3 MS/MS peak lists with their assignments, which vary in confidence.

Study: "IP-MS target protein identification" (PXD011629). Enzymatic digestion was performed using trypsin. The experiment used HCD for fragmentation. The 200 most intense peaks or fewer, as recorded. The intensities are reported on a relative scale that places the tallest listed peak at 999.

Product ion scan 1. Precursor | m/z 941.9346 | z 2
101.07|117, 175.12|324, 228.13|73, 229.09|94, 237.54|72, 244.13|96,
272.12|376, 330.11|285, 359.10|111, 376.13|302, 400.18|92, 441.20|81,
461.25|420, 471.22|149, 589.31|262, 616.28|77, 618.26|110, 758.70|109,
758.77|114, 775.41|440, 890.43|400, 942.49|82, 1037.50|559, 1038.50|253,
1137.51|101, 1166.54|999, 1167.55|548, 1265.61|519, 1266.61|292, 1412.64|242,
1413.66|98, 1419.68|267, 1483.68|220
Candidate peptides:
* N(+0.98)GVQAM(+15.99)VEFDSVQSAQR (fairly confident)
PTMs: deamidation on N1 and oxidation on M6
Assignments: 1166.54 (y10), 1037.50 (y9), 1167.55 (y10 iso1), 1265.61 (y11), 775.41 (y7), 461.25 (y4), 890.43 (y8), 272.12 (b3), 175.12 (y1), 1266.61 (y11 iso1), 1419.68 (y13-CH4SO), 589.31 (y5), 1038.50 (y9 iso1), 1412.64 (y12), 1483.68 (y13), 471.22 (b5), 101.07 (imm. Q), 618.26 (b6), 244.13 (a3), 400.18 (b4), 228.13 (internal-VQ)

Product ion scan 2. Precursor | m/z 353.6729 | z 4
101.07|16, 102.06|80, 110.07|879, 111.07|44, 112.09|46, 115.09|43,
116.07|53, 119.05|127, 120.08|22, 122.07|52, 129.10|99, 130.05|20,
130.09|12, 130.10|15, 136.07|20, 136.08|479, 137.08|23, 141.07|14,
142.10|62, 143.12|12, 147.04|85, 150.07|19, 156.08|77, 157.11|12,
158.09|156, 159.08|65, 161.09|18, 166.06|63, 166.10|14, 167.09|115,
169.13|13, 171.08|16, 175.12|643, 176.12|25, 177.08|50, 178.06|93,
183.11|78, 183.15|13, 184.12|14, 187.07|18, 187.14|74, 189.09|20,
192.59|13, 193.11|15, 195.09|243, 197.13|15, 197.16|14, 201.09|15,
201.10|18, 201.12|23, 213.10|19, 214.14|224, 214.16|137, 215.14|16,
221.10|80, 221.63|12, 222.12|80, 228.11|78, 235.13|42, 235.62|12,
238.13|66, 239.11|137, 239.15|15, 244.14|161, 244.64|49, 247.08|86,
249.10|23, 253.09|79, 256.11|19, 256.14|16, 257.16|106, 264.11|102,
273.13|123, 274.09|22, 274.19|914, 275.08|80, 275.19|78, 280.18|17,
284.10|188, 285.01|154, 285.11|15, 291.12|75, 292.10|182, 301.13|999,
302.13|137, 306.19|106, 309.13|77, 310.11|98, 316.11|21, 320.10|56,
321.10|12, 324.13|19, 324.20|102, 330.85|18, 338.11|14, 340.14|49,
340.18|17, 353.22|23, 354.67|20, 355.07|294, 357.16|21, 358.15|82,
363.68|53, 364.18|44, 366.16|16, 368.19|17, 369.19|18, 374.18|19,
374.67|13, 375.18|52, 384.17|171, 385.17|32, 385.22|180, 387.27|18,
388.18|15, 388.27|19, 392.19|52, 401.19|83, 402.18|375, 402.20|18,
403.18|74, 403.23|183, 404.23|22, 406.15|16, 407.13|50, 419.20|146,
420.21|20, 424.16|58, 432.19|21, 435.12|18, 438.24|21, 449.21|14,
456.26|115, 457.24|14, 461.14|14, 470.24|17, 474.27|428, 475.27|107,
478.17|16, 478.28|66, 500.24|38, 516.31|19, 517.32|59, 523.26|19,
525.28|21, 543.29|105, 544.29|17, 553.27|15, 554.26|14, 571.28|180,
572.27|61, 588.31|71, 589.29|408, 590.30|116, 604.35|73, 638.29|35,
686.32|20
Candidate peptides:
* YHTINGHN(+0.98)AEVR (confident)
PTMs: deamidation on N8 | Protein: Heterogeneous nuclear ribonucleoproteins A2/B1 (HNRNPA2B1, P22626)
Assignments: 301.13 (b2), 274.19 (y2), 110.07 (imm. H), 175.12 (y1), 136.08 (imm. Y), 474.27 (y4), 589.29 (y5), 402.18 (b3), 195.09 (internal-GH), 403.23 (y3), 571.28 (y5-H2O), 385.22 (y3-H2O), 384.17 (b3-H2O), 158.09 (y1-NH3), 239.11 (internal-HT), 302.13 (b2 iso1), 273.13 (a2), 590.30 (y5 iso1), 456.26 (y4-H2O), 167.09 (internal-GH-CO), 475.27 (y4 iso1), 257.16 (y2-NH3), 310.11 (internal-GHN(+0.98)), 102.06 (imm. E), 221.10 (internal-HT-H2O), 253.09 (internal-HN(+0.98)), 275.19 (y2 iso1), 309.13 (internal-NGH), 187.14 (internal-TI-CO), 403.18 (b3 iso1), 159.08 (internal-N(+0.98)A-CO), 424.16 (internal-NGHN(+0.98)), 363.68 (y6++), 392.19 (y7++), 112.09 (imm. R-NH3), 364.18 (y6++ iso1), 111.07 (imm. H iso1), 385.17 (b3-H2O iso1), 176.12 (y1 iso1), 137.08 (imm. Y iso1), 404.23 (y3 iso1), 316.11 (internal-N(+0.98)AE), 686.32 (b6), 374.18 (a3), 324.13 (internal-HN(+0.98)A), 187.07 (internal-N(+0.98)A), 215.14 (internal-TI), 197.13 (internal-TI-H2O), 201.09 (internal-AE), 449.21 (y8++), 457.24 (y4-NH3), 192.59 (b3-H2O++), 157.11 (y1-H2O)

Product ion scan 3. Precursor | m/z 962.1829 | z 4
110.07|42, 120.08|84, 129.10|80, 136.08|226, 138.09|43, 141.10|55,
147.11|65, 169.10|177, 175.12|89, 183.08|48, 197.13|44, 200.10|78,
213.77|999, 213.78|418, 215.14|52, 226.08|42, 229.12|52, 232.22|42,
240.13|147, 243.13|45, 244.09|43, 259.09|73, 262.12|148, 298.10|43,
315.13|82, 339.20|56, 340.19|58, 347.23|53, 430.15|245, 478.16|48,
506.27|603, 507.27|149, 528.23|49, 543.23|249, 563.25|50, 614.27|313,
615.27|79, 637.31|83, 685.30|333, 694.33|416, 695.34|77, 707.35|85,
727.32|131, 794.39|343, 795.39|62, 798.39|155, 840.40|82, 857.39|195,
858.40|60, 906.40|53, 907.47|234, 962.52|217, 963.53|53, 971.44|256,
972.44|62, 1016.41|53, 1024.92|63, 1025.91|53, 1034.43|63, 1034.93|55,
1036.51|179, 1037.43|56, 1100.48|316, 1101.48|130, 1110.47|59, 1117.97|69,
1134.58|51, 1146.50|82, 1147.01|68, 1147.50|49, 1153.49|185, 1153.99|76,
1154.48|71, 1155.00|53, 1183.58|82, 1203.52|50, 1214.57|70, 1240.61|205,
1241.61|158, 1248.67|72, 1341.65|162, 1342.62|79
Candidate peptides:
* GSDW(+31.99)LGDQDAIHYM(+15.99)TEQAPAAVVELENYGMPFSR (doubtful)
Assignments: 506.27 (y4), 694.33 (y6), 1100.48 (y9), 971.44 (y8), 136.08 (imm. Y), 857.39 (y7), 1153.49 (b21++), 507.27 (y4 iso1), 240.13 (internal-APA), 1101.48 (y9 iso1), 175.12 (y1), 120.08 (imm. F), 637.31 (y5), 315.13 (internal-QDA), 1342.62 (y11), 695.34 (y6 iso1), 1153.99 (b21++ iso1), 1154.48 (b21++ iso2), 1117.97 (b20++), 1024.92 (b18-H2O++), 972.44 (y8 iso1), 858.40 (y7 iso1), 339.20 (internal-PAAV), 478.16 (b4), 110.07 (imm. H)